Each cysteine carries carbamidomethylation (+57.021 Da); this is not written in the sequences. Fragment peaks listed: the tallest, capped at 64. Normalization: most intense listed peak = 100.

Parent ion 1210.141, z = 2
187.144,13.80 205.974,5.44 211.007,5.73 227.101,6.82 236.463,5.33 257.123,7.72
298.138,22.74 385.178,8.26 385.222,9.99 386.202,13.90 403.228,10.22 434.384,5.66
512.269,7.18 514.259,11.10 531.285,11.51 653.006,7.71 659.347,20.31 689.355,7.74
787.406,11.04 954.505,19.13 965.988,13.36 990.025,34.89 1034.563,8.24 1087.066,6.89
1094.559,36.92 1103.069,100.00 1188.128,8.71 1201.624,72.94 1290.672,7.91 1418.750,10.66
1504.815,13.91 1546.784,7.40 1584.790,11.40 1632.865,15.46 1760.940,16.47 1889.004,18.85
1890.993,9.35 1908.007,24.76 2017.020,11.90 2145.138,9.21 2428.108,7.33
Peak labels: y3 +QQK at 403.23, y4 +Q at 531.29, y5 +Q at 659.35, y6 +Q at 787.41, y12 at 1584.79, y15 +PLI at 1908.01, y15++ at 954.51, y16++ +A at 990.03, y18++ +PE at 1103.07, b5 at 512.27, b13 at 1504.82, b14 +Q at 1632.87, b15 +Q at 1760.94, b16 +Q at 1889.00, b17 +Q at 2017.02, b18 +Q at 2145.14, y3-H2O at 385.22, y3-NH3 at 386.20, y4-NH3 at 514.26, y15-NH3 at 1890.99, y18-NH3++ at 1094.56, a2 at 187.14, precursor-NH3++ at 1201.62, internal PE at 227.10, internal QQ at 257.12, internal PEA at 298.14
Best hit: TLPEAPLIREQQQQQQQQQK (0.99)
PTMs: none
Formula: C102H171N33O35
Bond coverage: 10 of 19
From protein: Uncharacterized protein (ECC02_007868, A0A7J6XXK5)
Location: 198-217
Order taken from the database: T1-L2, P3-E4, P6-I8, R9-Q13, Q19-K20

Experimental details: Organisms in this study: Leishmania tarentolae and Trypanosoma cruzi cruzi. Protein digestion was performed with trypsin. These spectra were measured on Q Exactive.